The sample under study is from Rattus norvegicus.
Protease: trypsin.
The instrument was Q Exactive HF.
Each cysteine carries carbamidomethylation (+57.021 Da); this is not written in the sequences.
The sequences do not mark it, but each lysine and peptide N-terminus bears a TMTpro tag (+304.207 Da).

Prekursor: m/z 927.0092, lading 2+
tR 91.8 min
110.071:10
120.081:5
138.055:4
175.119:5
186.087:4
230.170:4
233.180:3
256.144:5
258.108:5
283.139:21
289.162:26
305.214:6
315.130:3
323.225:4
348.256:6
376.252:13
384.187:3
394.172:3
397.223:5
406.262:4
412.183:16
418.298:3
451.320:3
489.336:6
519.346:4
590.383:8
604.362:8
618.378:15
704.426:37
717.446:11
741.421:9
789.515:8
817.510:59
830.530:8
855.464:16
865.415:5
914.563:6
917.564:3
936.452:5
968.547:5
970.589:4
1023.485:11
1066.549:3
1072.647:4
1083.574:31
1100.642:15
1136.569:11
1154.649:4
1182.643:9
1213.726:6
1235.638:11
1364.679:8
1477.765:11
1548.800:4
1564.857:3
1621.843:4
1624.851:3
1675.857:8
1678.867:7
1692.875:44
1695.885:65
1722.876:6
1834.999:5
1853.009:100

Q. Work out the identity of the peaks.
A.
- y(1) +R, 175.119
- y(3) +GG, 289.162
- y(9), 865.415
- y(10) +A, 936.452
- y(11) +S, 1023.485
- y(12) +L, 1136.569
- y(13) +V, 1235.638
- y(14) +E, 1364.679
- y(15) +L, 1477.765
- b(1) +A, 376.252
- b(2) +L, 489.336
- b(3) +E, 618.378
- b(4) +V, 717.446
- b(5) +L, 830.530
- b(6) +S, 917.564
- b(13), 1564.857
- b(7)-H2O, 970.589
- a(1), 348.256
- a(3), 590.383
- parent, 1853.009
- AGG internal, 186.087
- immonium F, 120.081
- cleaved tag, 305.214

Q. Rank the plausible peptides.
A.
* ALEVLSAGGLFSDGGR, probability 99%

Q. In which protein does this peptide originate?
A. Fatty-acid amide hydrolase 1 (Faah, P97612), residues 371 to 386.

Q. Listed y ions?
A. y1, y3, y9, y10, y11, y12, y13, y14 and y15.

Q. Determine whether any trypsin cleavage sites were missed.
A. Missed sites: 0.

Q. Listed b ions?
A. b1, b2, b3, b4, b5, b6 and b13.